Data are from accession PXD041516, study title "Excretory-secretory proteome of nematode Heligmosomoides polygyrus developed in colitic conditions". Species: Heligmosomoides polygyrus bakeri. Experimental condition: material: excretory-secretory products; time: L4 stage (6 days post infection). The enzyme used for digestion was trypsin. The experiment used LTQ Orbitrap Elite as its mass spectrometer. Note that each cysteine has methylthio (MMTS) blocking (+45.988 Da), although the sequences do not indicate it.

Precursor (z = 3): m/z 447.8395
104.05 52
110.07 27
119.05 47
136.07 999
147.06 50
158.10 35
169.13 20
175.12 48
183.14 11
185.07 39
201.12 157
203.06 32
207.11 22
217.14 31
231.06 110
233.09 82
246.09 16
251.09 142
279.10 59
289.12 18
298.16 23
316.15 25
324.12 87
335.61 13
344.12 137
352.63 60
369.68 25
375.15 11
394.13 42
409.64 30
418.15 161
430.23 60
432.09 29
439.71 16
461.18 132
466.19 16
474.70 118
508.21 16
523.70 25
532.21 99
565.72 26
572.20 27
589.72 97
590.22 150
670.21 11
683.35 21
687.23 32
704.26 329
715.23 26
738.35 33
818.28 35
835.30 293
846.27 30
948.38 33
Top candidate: YDDLMNEHCR, almost certain, 99%
Precursor error: +1.4 ppm
Intensity explained: 75%
Order taken from the database: none
Fragment matches: {"175.12": "y1", "324.12": "y2", "461.18": "y3", "590.22": "y4", "704.26": "y5", "352.63": "y5++", "835.30": "y6", "418.15": "y6++", "948.38": "y7", "474.70": "y7++", "532.21": "y8++", "589.72": "y9++", "279.10": "b2", "394.13": "b3", "572.20": "y4-H2O", "687.23": "y5-NH3", "344.12": "y5-NH3++", "818.28": "y6-NH3", "409.64": "y6-NH3++", "466.19": "y7-NH3++", "523.70": "y8-NH3++", "231.06": "int. DD", "246.09": "int. MN", "104.05": "immonium M", "110.07": "immonium H", "136.07": "immonium Y"}